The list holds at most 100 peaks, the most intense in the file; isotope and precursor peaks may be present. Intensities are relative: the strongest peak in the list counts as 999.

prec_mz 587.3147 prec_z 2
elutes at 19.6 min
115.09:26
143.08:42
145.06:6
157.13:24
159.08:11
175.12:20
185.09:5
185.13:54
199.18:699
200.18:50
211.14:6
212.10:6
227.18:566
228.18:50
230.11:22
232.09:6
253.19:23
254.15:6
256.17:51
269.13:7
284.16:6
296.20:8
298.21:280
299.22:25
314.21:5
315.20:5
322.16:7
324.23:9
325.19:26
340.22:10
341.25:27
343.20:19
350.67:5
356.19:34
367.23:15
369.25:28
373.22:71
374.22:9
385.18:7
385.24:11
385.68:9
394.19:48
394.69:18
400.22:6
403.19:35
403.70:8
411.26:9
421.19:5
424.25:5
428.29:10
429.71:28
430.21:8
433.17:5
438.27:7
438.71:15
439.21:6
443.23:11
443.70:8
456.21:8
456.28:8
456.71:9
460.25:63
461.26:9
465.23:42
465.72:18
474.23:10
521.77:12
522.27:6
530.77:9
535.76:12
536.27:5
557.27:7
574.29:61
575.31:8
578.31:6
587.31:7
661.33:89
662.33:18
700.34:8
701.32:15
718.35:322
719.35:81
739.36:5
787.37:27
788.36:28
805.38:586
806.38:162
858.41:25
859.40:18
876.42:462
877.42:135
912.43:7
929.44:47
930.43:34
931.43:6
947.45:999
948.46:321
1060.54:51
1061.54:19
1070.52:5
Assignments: 115.09 (int. AA-CO); 143.08 (int. AA); 145.06 (int. SG); 157.13 (int. LA-CO); 159.08 (int. AS); 175.12 (y1); 185.09 (int. SP); 185.13 (int. LA); 199.18 (a2); 200.18 (a2 iso1); 212.10 (int. AAS-H2O); 227.18 (b2); 228.18 (b2 iso1); 230.11 (int. AAS); 232.09 (int. SGS); 256.17 (int. LAA); 298.21 (b3); 299.22 (b3 iso1); 322.16 (y6-H2O 2+); 341.25 (a4); 343.20 (int. LAAS); 350.67 (y7-H2O 2+); 356.19 (y3-NH3); 369.25 (b4); 373.22 (y3); 374.22 (y3 iso1); 394.19 (y8-H2O 2+); 394.69 (y8-H2O 2+ iso1); 403.19 (y8 2+); 403.70 (y8 2+ iso1); 429.71 (y9-H2O 2+); 430.21 (y9-H2O 2+ iso1); 438.27 (b5-H2O); 438.71 (y9 2+); 439.21 (y9 2+ iso1); 443.23 (y4-NH3); 456.28 (b5); 460.25 (y4); 461.26 (y4 iso1); 465.23 (y10-H2O 2+); 465.72 (y10-H2O 2+ iso1); 474.23 (y10 2+); 521.77 (y11-H2O 2+); 522.27 (y11-H2O 2+ iso1); 530.77 (y11 2+); 557.27 (y5-NH3); 574.29 (y5); 578.31 (parent-H2O 2+); 587.31 (parent 2+); 661.33 (y6); 662.33 (y6 iso1); 700.34 (y7-H2O); 701.32 (y7-NH3); 718.35 (y7); 719.35 (y7 iso1); 787.37 (y8-H2O); 788.36 (y8-NH3); 805.38 (y8); 806.38 (y8 iso1); 858.41 (y9-H2O); 859.40 (y9-NH3); 876.42 (y9); 877.42 (y9 iso1); 929.44 (y10-H2O); 930.43 (y10-NH3); 931.43 (y10-NH3 iso1); 947.45 (y10); 948.46 (y10 iso1); 1060.54 (y11); 1061.54 (y11 iso1)
Leading candidate: LLAASGSNSPTR
Conf.: 99%
Competing matches: nothing close
Calculated mass: 1172.6149 Da | Share of listed intensity explained: 96% | Neutral mass: 1172.615 Da

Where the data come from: Experimental condition: run type: standard. Ion dissociation was performed by HCD. Material: synthetic peptides.